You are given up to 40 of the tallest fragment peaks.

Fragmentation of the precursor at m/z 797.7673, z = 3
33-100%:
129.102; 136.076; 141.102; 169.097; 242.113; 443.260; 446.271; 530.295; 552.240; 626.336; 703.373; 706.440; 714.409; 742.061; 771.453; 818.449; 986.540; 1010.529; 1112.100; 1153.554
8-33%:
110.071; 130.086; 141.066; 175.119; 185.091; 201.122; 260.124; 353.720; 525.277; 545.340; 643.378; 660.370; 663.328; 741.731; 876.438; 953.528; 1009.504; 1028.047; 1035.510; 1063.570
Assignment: PAPAAERPPVPGPGSGPAAALSPAAGK - 0.90
PTMs: none
Formula: C106H171N31O32
Calculated monoisotopic mass: 2390.2706 Da
Share of listed intensity explained: 57%
Bonds covered: 10 of 26
Protein match: Adenosylhomocysteinase 3 (AHCYL2, Q96HN2)
Residues whose order the peaks leave open: P1-A2, A5-V10, P11-G12, P13-G16, P17-A19, P23-K27
Fragment annotation: 443.260 is y5+; 530.295 is y6+; 643.378 is y7+; 714.409 is y8+; 953.528 is y11+; 626.336 is y15++; 703.373 is y17++; 1028.047 is y23++; 1063.570 is y24++; 1112.100 is y25++; 741.731 is y25+++; 169.097 is b2+; 986.540 is b10+; 129.102 is y1-H2O+; 130.086 is y1-NH3+; 141.102 is a2+; 185.091 is internal SP; 201.122 is internal LS; 242.113 is internal PGS; 525.277 is internal PAAER

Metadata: Source species: Homo sapiens. Precursors were fragmented using HCD.